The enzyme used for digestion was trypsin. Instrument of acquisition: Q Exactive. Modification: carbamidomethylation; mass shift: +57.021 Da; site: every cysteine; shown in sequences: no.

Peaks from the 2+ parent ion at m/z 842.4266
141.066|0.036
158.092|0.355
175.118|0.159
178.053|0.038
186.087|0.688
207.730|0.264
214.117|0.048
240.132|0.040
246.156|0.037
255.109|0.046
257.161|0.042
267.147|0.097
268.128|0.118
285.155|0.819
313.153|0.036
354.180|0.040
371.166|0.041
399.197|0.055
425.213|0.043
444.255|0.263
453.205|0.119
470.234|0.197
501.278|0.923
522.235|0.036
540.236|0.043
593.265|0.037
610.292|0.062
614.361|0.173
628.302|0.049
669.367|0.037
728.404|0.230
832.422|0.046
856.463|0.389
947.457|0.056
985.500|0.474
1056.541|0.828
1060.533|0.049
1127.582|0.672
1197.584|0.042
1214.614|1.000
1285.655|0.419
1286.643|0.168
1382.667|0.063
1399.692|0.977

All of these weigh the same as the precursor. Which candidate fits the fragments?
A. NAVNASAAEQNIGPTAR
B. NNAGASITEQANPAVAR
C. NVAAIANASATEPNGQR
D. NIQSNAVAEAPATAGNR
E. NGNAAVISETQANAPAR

Choose A, NAVNASAAEQNIGPTAR. Compare the matched b and y ions: 18 for A, 4 for B, 4 for C, 4 for D and 2 for E.

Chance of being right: 99%
Fragment annotation:
a2+: 158.092
y1+: 175.118
b2+: 186.087
int VN: 214.117
y2+: 246.156
a3+: 257.161
b3-H2O+: 267.147
b3-NH3+: 268.128
b3+: 285.155
b4+: 399.197
y4+: 444.255
b5-NH3+: 453.205
b5+: 470.234
y5+: 501.278
b6-NH3+: 540.236
b7-H2O+: 610.292
y6+: 614.361
b7+: 628.302
y7+: 728.404
y8+: 856.463
y9+: 985.500
y10+: 1056.541
y11+: 1127.582
y12-NH3+: 1197.584
y12+: 1214.614
y13+: 1285.655
y14-NH3+: 1382.667
y14+: 1399.692